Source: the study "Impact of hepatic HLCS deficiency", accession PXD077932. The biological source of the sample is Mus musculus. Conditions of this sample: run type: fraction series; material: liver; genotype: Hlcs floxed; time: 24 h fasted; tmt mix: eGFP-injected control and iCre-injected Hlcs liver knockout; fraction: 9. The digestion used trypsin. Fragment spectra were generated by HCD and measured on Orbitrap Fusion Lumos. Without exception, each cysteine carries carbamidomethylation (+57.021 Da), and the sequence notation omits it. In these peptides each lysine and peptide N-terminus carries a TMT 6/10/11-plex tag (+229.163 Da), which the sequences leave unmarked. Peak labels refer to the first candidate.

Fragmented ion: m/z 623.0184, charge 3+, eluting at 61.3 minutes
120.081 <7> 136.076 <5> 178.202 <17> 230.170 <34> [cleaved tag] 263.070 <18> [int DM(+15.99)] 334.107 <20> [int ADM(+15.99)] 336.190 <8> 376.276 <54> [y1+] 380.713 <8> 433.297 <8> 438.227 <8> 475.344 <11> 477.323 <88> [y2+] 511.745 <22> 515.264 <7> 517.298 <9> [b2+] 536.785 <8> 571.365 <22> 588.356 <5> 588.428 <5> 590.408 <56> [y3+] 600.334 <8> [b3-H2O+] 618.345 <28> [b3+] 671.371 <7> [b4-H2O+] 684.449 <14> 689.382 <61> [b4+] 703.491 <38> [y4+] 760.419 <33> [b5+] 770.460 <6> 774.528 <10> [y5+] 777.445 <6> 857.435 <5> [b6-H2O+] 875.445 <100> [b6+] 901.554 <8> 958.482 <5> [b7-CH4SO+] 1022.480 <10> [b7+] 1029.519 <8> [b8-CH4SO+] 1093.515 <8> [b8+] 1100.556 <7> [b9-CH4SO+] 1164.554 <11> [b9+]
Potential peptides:
* TWTAADM(+15.99)AALITK 99%
Chemical formula: C78[13C]8H141N17[15N]2O24S
Error: +0.4 ppm
Precursor neutral mass: 1866.033 Da
Order not fixed by the main ion series: T1-W2